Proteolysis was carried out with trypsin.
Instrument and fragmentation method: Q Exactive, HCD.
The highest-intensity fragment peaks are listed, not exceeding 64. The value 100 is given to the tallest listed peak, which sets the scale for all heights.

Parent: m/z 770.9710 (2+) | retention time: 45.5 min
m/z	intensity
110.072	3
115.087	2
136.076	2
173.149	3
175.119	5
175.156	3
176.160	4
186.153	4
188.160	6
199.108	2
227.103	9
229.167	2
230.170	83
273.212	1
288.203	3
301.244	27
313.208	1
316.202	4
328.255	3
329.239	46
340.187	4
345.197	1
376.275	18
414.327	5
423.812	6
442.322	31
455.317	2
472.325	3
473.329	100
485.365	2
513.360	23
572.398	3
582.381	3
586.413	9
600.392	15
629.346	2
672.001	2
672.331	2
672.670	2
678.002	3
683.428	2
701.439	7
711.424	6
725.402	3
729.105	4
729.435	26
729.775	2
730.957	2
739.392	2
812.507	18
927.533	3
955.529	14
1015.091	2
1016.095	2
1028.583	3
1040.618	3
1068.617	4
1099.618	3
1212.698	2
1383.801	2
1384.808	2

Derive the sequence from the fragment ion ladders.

A neutral mass of 1539.927 Da follows from the precursor at m/z 770.9710 with charge 2+.

y-ion ladder, read starting at the C-terminus, from H2O plus a proton (19.018):
y1 376.275: +357.257 = K(+229.16)
y2 473.329: +97.054 = P
y3 586.413: +113.084 = L/I
y5 812.507: +226.094 = a mass that would fit E + P
y7 1028.583: +216.076 = a mass that would fit D + T, or E + S
y8 1099.618: +71.035 = A
y9 1212.698: +113.080 = L/I
Taking the last y ion from MH+ leaves 328.24 = V with the terminal +229.16

b fragments, read from the N-terminus, starting with one proton (1.007):
b1 329.239: +328.232 = V with the terminal +229.16
b2 442.322: +113.083 = L/I
b3 513.360: +71.038 = A
b4 600.392: +87.032 = S
b5 729.435: +129.043 = E
b7 955.529: +226.094 = a mass that would fit E + P
b8 1068.617: +113.088 = L/I
Interval from the last b ion to the full peptide (MH+ less H2O): 454.31 = a mass that would fit K(+229.16) + P

Combined: [TMT6plex]-VLASE<226.094>LPK[TMT6plex]. These steps give only the mass of each gap. Mass does not tell L from I, so L stands for either.

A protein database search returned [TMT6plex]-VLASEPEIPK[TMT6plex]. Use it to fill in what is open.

226.094 = PE (calculated 226.095)
Total: 1539.928 Da calculated, 1539.927 Da from the precursor.

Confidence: 99%
Fragment assignments:
| m/z | ion |
|---|---|
| 199.108 | int. EP-CO |
| 227.103 | int. EP |
| 230.170 | tag ion |
| 301.244 | a1 |
| 329.239 | b1 |
| 340.187 | int. PEI |
| 376.275 | y1 |
| 414.327 | a2 |
| 442.322 | b2 |
| 455.317 | y2-H2O |
| 473.329 | y2 |
| 485.365 | a3 |
| 513.360 | b3 |
| 572.398 | a4 |
| 582.381 | b4-H2O |
| 586.413 | y3 |
| 600.392 | b4 |
| 701.439 | a5 |
| 711.424 | b5-H2O |
| 729.435 | b5 |
| 812.507 | y5 |
| 927.533 | a7 |
| 955.529 | b7 |
| 1028.583 | y7 |
| 1040.618 | a8 |
| 1068.617 | b8 |
| 1099.618 | y8 |
| 1212.698 | y9 |